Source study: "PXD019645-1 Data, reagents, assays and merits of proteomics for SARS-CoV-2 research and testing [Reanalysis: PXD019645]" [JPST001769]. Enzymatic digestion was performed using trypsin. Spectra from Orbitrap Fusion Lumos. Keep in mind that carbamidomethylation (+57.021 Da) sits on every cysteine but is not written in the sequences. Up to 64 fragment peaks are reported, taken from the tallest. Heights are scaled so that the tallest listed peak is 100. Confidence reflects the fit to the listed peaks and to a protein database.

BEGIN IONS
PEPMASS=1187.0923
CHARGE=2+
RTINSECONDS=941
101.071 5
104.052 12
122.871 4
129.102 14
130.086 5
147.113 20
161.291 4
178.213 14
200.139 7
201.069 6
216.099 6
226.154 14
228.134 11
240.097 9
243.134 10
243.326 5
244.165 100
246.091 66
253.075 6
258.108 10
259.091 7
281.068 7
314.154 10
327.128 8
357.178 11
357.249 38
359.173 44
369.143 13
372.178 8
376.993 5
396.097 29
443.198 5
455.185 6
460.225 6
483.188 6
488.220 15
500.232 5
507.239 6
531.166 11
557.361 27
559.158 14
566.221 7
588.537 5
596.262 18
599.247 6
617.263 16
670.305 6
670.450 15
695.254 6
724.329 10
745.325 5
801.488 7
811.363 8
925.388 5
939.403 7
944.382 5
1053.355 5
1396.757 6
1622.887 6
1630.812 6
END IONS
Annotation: immonium Q = 101.071; immonium M = 104.052; y1-H2O = 129.102; y1-NH3 = 130.086; y1 = 147.113; NL-CO internal = 200.139; QS internal = 216.099; y2-H2O = 226.154; NL internal = 228.134; EQ-H2O internal = 240.097; LE internal = 243.134; y2 = 244.165; b2 = 246.091; EQ internal = 258.108; EE internal = 259.091; NLE internal = 357.178; y3 = 357.249; b3 = 359.173; LEE internal = 372.178; a4 = 460.225; b4 = 488.220; LEEQ internal = 500.232; y5 = 557.361; b5-H2O = 599.247; b5 = 617.263; y6 = 670.450; b6 = 745.325; y7 = 801.488; y12-NH3 = 1396.757
Ranking:
1) MNLEEQSQQQENLMLSILPK, probability 99%
Modified residues: none; Elemental formula: C100H169N27O35S2; Calculated monoisotopic mass: 2372.1716 Da; Mass error: -0.6 ppm; Share of listed intensity explained: 67%; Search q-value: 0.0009; Neutral mass: 2372.170 Da; Order not shown by the fragments: M1-N2, S7-L13, S16-I17